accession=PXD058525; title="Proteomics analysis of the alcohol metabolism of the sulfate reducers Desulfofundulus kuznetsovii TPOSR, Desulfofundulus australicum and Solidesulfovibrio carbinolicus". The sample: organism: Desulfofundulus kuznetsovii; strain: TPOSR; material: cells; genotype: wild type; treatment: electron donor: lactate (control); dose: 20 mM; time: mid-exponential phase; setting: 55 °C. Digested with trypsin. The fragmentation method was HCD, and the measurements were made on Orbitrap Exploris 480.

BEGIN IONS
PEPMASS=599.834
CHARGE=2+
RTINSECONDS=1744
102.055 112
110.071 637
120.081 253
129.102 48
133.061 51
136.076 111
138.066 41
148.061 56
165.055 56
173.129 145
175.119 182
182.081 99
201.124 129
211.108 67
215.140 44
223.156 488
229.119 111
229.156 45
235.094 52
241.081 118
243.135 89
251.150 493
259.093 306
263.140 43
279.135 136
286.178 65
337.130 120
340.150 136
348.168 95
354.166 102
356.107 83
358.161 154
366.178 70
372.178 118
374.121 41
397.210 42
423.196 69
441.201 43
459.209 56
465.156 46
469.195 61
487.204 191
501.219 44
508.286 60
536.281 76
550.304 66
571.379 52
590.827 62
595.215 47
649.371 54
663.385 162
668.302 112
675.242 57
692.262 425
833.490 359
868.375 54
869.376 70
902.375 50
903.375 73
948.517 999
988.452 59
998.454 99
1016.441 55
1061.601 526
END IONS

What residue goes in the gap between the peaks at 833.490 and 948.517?
For a gap of 115.027, the match is aspartate (D), with residue mass 115.027.

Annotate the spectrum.
175.12 y1 +R, 550.30 y4 +FID, 663.39 y5 +L, 833.49 y7 +GI, 948.52 y8 +D, 1061.60 y9 +L, 251.15 b2 +HL, 366.18 b3 +D, 423.20 b4 +G, 536.28 b5 +I, 649.37 b6 +L, 348.17 b3-H2O, 223.16 a2, 508.29 a5, 590.83 prec-H2O 2+, 201.12 internal-LD-CO, 229.12 internal-LD, 110.07 H immonium, 120.08 F immonium

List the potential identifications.
* HLDGILFIDR | secure, 99%

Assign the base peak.
m/z 948.517: y8, the last 8 residues (DGILFIDR), charge 1+.

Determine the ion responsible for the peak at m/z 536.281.
At m/z 536.281 the ion is b5, which denotes the first 5 residues (HLDGI), charge 1+.

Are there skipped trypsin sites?
The peptide contains none.